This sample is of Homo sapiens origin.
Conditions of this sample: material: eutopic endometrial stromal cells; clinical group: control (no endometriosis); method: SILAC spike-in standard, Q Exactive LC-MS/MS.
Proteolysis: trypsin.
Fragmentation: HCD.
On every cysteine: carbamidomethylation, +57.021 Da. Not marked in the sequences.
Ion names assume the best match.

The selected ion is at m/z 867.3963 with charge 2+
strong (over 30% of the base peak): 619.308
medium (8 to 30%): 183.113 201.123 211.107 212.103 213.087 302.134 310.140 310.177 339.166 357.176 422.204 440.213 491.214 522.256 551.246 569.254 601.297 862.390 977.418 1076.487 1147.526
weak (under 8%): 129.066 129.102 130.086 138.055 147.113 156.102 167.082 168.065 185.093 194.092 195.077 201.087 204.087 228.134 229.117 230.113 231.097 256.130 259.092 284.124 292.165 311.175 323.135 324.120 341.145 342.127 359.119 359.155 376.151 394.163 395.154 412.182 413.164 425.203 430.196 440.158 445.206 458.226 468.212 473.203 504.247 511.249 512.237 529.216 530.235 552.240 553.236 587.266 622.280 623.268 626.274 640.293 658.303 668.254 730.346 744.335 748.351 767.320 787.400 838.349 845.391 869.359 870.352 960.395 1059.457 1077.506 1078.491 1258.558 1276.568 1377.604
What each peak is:
147.113,y1
310.177,y2
425.203,y3
522.256,y4
619.308,y5
748.351,y6
862.390,y7
977.418,y8
1076.487,y9
1147.526,y10
1276.568,y11
1377.604,y12
229.117,b2
357.176,b3
458.226,b4
587.266,b5
658.303,b6
129.102,y1-H2O
130.086,y1-NH3
292.165,y2-H2O
504.247,y4-H2O
601.297,y5-H2O
730.346,y6-H2O
960.395,y8-NH3
1059.457,y9-NH3
530.235,y9-NH3 2+
1258.558,y11-H2O
744.335,y13-H2O 2+
211.107,b2-H2O
339.166,b3-H2O
440.213,b4-H2O
569.254,b5-H2O
640.293,b6-H2O
201.123,a2
185.093,internal-PD-CO
201.087,internal-EA
212.103,internal-QT-H2O
213.087,internal-PD
228.134,internal-VQ
230.113,internal-QT
231.097,internal-TE
284.124,internal-TEA-H2O
302.134,internal-TEA
310.140,internal-PPD
323.135,internal-NEP-H2O
341.145,internal-NEP
359.119,internal-DNE
359.155,internal-QTE
376.151,internal-PDY
430.196,internal-QTEA
473.203,internal-PPDY
Potential peptides:
- EVQTEAVDNEPPDYK [0.99]
Modifications: none
Molecular formula: C74H112N18O30
Calculated mass: 1732.7792 Da
Precursor mass error: -0.6 ppm
Share of listed intensity explained: 75%
Stretches of unproven order: E1-V2